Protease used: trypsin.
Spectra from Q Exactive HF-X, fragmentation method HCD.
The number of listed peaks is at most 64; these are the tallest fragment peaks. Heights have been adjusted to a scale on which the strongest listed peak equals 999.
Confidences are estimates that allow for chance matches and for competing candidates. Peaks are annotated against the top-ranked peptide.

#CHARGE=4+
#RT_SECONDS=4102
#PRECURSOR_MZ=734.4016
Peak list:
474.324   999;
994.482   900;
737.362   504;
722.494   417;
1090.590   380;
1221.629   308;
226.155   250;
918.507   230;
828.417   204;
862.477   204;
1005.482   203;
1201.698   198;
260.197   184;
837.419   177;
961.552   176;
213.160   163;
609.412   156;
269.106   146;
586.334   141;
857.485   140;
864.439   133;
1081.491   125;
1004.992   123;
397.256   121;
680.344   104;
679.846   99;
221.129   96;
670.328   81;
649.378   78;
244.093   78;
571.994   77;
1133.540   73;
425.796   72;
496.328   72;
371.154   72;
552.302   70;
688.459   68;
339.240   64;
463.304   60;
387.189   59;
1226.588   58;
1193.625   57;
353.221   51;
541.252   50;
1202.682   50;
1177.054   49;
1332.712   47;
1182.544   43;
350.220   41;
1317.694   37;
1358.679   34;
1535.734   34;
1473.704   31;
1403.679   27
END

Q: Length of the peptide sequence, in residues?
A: Peptide length = 26 residues.

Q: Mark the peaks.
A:
474.324,y8^2+
994.482,b18^2+
737.362,b13^2+
722.494,y6
1090.590,b10
1221.629,b11
226.155,internal PK
828.417,b15-18^2+
862.477,b8
260.197,y2
837.419,b15^2+
961.552,b9
213.160,internal LV
609.412,y5
269.106,internal MH
857.485,y15^2+
397.256,y3
680.344,b12^2+ iso1
679.846,b12^2+
244.093,internal QD
571.994,y15^3+
425.796,y7^2+
496.328,y4
339.240,internal PKL
463.304,internal LLVH
387.189,internal DVTA
350.220,internal LVH
1358.679,b12
1473.704,b13

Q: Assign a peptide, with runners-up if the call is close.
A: (-17.03)-QLVARPDVVEMHDVTAQDPKLLVHLK
Est. probability: 99%
Lower-ranked matches: n/a

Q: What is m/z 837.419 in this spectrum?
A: The signal at m/z 837.419 is annotated b15^2+: the first 15 residues (QLVARPDVVEMHDVT), charge 2+.

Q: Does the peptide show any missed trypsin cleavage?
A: Missed after K20; count 1.

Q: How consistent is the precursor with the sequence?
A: With a calculated m/z of 734.4022, the error comes to -0.8 ppm.

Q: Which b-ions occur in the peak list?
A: b8, b9, b10, b11, b12, b13, b15 and b18.